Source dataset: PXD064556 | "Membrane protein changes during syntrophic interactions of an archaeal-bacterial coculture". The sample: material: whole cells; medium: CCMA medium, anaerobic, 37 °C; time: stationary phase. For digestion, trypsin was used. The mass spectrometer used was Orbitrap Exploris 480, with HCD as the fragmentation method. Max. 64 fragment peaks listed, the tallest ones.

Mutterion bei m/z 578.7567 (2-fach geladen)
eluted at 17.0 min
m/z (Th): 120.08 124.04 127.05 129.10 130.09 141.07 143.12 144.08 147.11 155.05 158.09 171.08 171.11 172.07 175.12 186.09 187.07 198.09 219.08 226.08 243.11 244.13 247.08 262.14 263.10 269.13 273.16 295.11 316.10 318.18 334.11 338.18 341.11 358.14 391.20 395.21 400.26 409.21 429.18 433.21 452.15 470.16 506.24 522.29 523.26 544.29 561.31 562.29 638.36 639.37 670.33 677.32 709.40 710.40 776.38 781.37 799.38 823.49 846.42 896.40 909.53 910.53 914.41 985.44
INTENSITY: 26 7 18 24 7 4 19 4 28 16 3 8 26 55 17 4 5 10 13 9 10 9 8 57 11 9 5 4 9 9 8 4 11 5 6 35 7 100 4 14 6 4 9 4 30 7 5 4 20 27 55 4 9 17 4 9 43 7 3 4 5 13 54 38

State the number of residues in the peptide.
Length: 10 residues.

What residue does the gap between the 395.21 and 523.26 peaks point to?
The observed gap, 128.05, agrees with the residue mass of glutamine (Q), 128.06.

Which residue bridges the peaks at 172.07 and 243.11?
With a residue mass of 71.04, alanine (A) matches the gap of 71.04.

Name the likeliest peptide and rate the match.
{"GNADEFQGYR": "high"}

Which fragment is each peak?
120.08 is immonium F, 144.08 is a2, 155.05 is b2-NH3, 158.09 is y1-NH3, 172.07 is b2, 175.12 is y1, 186.09 is int(NA), 187.07 is int(AD), 226.08 is b3-NH3, 243.11 is b3, 338.18 is y2, 341.11 is b4-NH3, 358.14 is b4, 395.21 is y3, 506.24 is y4-NH3, 523.26 is y4, 670.33 is y5, 781.37 is y6-H2O, 799.38 is y6, 896.40 is y7-H2O, 914.41 is y7, 985.44 is y8

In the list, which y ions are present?
y1, y2, y3, y4, y5, y6, y7 and y8.

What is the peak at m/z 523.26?
You are looking at y4 at m/z 523.26, which corresponds to the last 4 residues (QGYR), charge 1+.

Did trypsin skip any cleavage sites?
No.

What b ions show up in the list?
b2, b3 and b4.